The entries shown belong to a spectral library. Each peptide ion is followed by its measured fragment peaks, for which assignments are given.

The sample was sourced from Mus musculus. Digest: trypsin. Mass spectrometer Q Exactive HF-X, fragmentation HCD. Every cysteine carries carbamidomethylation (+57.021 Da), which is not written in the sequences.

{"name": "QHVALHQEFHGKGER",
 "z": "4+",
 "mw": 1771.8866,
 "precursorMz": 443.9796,
 "mass_to_charge": [110.072, 112.088, 129.103, 136.063, 136.075, 152.057, 161.908, 175.119, 216.656, 221.104, 249.099, 266.126, 273.654, 303.934, 321.668, 343.695, 361.184, 399.709, 408.869, 409.197, 412.216, 419.211, 427.714, 435.224, 439.477, 439.727, 440.432, 470.243, 489.279, 503.264, 531.302, 535.265, 535.759, 536.770, 544.270, 546.303, 612.802, 952.684],
 "intensity": [85, 14, 21, 21, 12, 8, 9, 10, 69, 18, 38, 11, 12, 45, 10, 10, 22, 8, 31, 12, 9, 13, 9, 11, 46, 100, 13, 24, 9, 25, 11, 18, 24, 9, 20, 25, 13, 9],
 "assignment": ["imm. H", "imm. R-NH3", "", "", "", "", "", "y1", "", "", "b2-NH3", "b2", "y5^2", "", "", "b6^2", "y3", "", "y10^3", "", "", "b4-NH3", "", "", "p-H2O^4", "p-NH3^4", "", "y12^3", "y4", "y13^3", "b5-H2O", "y9-H2O^2", "y9-NH3^2", "b9-H2O^2", "y9^2", "y5", "y10^2", ""]}
Match probability: 99%